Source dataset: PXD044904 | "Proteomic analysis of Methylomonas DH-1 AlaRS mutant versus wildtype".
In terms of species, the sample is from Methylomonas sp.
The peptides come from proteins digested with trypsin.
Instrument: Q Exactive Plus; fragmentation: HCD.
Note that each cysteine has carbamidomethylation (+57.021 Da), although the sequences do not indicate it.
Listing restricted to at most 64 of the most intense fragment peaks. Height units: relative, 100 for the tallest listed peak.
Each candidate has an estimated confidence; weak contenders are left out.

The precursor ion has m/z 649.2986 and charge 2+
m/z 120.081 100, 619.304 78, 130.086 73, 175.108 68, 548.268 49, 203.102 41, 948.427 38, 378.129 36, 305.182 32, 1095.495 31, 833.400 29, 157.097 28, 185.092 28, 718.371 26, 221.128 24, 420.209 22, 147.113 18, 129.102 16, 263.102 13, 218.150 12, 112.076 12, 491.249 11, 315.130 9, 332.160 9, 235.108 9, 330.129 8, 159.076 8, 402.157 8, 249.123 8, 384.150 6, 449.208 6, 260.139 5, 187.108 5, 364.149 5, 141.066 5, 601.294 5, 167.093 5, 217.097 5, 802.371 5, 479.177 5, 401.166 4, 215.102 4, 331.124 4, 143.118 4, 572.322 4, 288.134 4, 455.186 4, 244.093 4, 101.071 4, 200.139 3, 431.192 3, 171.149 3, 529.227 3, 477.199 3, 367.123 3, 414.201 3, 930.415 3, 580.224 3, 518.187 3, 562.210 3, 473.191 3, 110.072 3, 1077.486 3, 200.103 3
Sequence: TTFDDVAGADSAK
ID confidence: 99%
Formula: C54H84N14O23; Theoretical neutral mass: 1296.5834 Da; Precursor mass error: -0.6 ppm; Explained intensity: 88%; Backbone bonds with an ion: 11 of 12; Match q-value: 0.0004; Protein match: ATP-dependent zinc metalloprotease FtsH (ftsH, A0A177N3Q3); Neutral mass: 1296.583 Da; Order not fixed by the main ion series: none
Fragment annotation: 120.081 = Imm-F, 129.102 = y1-H2O, 130.086 = y1-NH3, 141.066 = int SA-H2O, 147.113 = y1, 159.076 = int SA, 175.108 = a2, 185.092 = b2-H2O, 187.108 = int DV-CO, 200.103 = int AGA, 200.139 = y2-H2O, 203.102 = b2, 215.102 = int DV, 218.150 = y2, 221.128 = int TF-CO, 235.108 = int FD-CO, 244.093 = int GAD, 249.123 = int TF, 263.102 = int FD, 305.182 = y3, 315.130 = int AGAD, 330.129 = int DDV, 331.124 = int GADS, 332.160 = b3-H2O, 364.149 = int TFD, 378.129 = int FDD, 401.166 = int DDVA, 420.209 = y4, 477.199 = int FDDV, 479.177 = int TFDD, 491.249 = y5, 548.268 = y6, 562.210 = b5-H2O, 580.224 = b5, 601.294 = y7-H2O, 619.304 = y7, 718.371 = y8, 833.400 = y9, 930.415 = y10-H2O, 948.427 = y10, 1077.486 = y11-H2O, 1095.495 = y11